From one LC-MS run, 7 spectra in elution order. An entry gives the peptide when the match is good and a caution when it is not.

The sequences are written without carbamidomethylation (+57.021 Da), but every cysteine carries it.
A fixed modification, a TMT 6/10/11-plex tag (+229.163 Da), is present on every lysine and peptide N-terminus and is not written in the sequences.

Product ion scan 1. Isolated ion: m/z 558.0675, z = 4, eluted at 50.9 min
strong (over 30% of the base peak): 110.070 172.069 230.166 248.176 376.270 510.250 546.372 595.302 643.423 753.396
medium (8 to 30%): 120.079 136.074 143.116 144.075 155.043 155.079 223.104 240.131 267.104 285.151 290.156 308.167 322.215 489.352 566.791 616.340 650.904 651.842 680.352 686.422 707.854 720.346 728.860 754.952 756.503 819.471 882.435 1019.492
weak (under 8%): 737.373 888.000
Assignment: NGIGIHEHASIDLPGIK 90%
Bonds covered: 5 of 16
Fragment ions:
ion	m/z
imm(H)	110.070
int PG	155.079
cleaved tag	230.166
int HE	267.104
int GIH	308.167
y4^2	322.215
y1	376.270
y2	489.352
y3	546.372
y4	643.423
b12-NH3^2	728.860
b12^2	737.373
y5	756.503

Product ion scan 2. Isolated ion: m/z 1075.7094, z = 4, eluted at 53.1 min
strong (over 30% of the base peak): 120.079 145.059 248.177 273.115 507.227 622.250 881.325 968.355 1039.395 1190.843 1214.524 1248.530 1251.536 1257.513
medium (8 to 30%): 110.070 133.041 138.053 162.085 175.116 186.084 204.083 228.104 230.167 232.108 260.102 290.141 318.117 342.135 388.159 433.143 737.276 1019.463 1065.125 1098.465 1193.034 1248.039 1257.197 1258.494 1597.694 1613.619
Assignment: SGQCVQAFETHESDVNSVRYYPSGDAFASGSDDATCR 90%
Bonds covered: 10 of 36
Fragment ions:
ion	m/z
imm(H)	110.070
imm(F)	120.079
imm(C(cam))	133.041
y1	175.116
cleaved tag	230.167
y2-NH3	318.117
int QCV	388.159
y4	507.227
y5	622.250
y6	737.276
y8	881.325
y9	968.355
y10	1039.395
y23^2	1248.039
y23^2 M+1	1248.530
y12	1257.513
y16	1613.619

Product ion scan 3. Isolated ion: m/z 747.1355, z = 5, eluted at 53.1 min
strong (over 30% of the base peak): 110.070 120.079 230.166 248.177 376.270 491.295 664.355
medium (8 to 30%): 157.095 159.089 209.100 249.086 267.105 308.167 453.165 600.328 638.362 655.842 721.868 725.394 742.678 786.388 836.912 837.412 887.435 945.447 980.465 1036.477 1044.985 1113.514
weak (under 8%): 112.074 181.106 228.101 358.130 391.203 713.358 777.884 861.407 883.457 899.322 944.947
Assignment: M(ox)TVAHM(ox)WFDNQIHEADTTEDQSGTSFDK 60%
Fragment ions:
ion	m/z
imm(H)	110.070
imm(F)	120.079
imm(W)	159.089
cleaved tag	230.166
int VAH	308.167
int DNQ	358.130
y1	376.270
int HEAD	453.165
y2	491.295
y3	638.362
y4	725.394
y6	883.457

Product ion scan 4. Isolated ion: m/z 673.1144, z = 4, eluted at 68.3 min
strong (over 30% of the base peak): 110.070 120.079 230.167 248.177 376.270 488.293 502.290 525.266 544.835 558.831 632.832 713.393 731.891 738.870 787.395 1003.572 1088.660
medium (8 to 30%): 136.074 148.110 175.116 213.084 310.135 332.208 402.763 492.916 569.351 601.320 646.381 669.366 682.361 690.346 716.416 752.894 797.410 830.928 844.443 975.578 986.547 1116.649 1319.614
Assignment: SRLFVGNLPPDITEEEMRK 90%
Bonds covered: 7 of 18
Fragment ions:
ion	m/z
imm(F)	120.079
int PD	213.084
cleaved tag	230.167
int PPD	310.135
y3^2	332.208
y1	376.270
y10^3	492.916
b7^2	502.290
y11^3	525.266
b8^2	558.831
b3-NH3	569.351
y8^2	632.832
y3-NH3	646.381
y9^2	690.346
b11^2	713.393
b4-NH3	716.416
y10^2	738.870
y11^2	787.395
a7	975.578
b7-NH3	986.547
b7	1003.572
a8	1088.660
b8	1116.649

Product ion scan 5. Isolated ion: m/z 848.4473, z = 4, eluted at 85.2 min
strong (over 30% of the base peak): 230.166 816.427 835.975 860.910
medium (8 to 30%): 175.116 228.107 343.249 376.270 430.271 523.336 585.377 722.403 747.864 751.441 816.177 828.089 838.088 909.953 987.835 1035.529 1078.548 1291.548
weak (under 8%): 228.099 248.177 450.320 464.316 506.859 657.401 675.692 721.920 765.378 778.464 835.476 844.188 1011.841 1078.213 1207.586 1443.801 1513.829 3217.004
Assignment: ILNKIESGELDPERMGSGIQYGDAALR 90%
Bonds covered: 12 of 26
Fragment ions:
ion	m/z
y1	175.116
cleaved tag	230.166
b1	343.249
y4	430.271
b4^2	464.316
b6^2	585.377
b8^2	657.401
b9^2	721.920
y14^2	747.864
y7	765.378
b10^2	778.464
b11^2	835.975
precursor-NH3^4	844.188
y16^2	860.910
b23^3	987.835
y12	1207.586

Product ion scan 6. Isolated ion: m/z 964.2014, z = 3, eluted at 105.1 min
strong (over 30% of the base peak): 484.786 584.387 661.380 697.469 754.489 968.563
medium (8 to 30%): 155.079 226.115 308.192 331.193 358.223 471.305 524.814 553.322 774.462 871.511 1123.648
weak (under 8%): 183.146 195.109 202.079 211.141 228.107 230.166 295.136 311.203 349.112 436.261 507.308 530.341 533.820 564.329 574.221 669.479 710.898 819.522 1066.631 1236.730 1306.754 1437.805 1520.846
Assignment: QILLGPNTGLSGGM(ox)PGALPPLPGKM 99%
Bonds covered: 16 of 24
Fragment ions:
ion	m/z
int GP	155.079
int LP-CO	183.146
int PP	195.109
int SGG	202.079
int LP	211.141
int PGA	226.115
cleaved tag	230.166
int LPP	308.192
y4^2	331.193
int SGGM(ox)	349.112
b1	358.223
y6^2	436.261
b2	471.305
y7^2	484.786
y2	507.308
y3	564.329
b3	584.387
y4	661.380
a4	669.479
b4	697.469
b5	754.489
y5	774.462
y6	871.511
y7	968.563
b8	1066.631
b9	1123.648
b10	1236.730
y11	1306.754
b13	1437.805
b14-CH4SO	1520.846

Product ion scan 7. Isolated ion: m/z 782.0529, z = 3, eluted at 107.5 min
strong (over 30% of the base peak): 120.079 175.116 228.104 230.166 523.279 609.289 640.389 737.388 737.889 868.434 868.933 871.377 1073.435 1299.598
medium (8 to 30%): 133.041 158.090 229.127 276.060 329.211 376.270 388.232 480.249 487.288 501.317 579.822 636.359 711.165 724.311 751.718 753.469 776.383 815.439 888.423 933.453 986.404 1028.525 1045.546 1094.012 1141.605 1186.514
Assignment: TGLRICDLLSDFDEFSAR 99%
Bonds covered: 12 of 17
Fragment ions:
ion	m/z
imm(F)	120.079
imm(C(cam))	133.041
y1-NH3	158.090
y1	175.116
y2-NH3	229.127
cleaved tag	230.166
int CD	276.060
b4^2	329.211
b2	388.232
y4	480.249
b3	501.317
b7^2	523.279
b8^2	579.822
y5	609.289
b9^2	636.359
b4-NH3	640.389
y6	724.311
b11^2	737.388
b11^2 M+1	737.889
b5-NH3	753.469
precursor-NH3^3	776.383
b13^2	868.434
b13^2 M+1	868.933
y7	871.377
y8	986.404
b7-NH3	1028.525
b7	1045.546
y9	1073.435
b8-NH3	1141.605
y10	1186.514
y11	1299.598

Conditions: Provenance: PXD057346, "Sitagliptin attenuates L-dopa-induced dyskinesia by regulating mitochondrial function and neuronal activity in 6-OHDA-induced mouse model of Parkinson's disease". The sample is from Mus musculus. Sample details: run type: fraction series; material: striatum; mixed conditions: vehicle + L-dopa and sitagliptin + L-dopa; fraction: fraction 07. enzyme=trypsin. Fragmentation by HCD; spectra measured on Orbitrap Exploris 240.